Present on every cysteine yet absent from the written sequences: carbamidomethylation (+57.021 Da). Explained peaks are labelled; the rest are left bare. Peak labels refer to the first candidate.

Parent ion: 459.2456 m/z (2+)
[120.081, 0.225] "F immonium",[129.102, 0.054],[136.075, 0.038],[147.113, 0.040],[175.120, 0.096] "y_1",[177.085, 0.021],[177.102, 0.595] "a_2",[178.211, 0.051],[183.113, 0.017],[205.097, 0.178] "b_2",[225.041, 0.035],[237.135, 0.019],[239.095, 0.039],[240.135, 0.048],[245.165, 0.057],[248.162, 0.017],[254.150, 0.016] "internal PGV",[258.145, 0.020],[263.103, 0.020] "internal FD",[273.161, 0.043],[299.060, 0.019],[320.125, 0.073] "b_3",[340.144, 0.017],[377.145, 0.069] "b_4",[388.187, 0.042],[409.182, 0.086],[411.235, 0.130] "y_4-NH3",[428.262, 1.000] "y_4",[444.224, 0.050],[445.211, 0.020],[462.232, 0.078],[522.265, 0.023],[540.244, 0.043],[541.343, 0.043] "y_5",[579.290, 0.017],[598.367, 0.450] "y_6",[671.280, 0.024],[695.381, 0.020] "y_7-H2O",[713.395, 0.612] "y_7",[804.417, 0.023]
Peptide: GFDGIPGVR, 99%
Modified residues: none | Calculated monoisotopic mass: 916.4767 Da | From protein: Collagen alpha-1(IV) chain (LOC113501211, A0A7E5WD26) | Precursor neutral mass: 916.477 Da

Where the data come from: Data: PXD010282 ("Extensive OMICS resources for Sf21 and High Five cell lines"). The study covers Spodoptera frugiperda and Trichoplusia ni. The sample: strain: High Five; material: cells; extract: tryptic peptides, high pH reversed-phase prefractionated; method: MaxQuant Andromeda peak list, HCD FTMS. The peptides come from proteins digested with trypsin. Charge deconvolution was applied to those fragments whose charge was readable.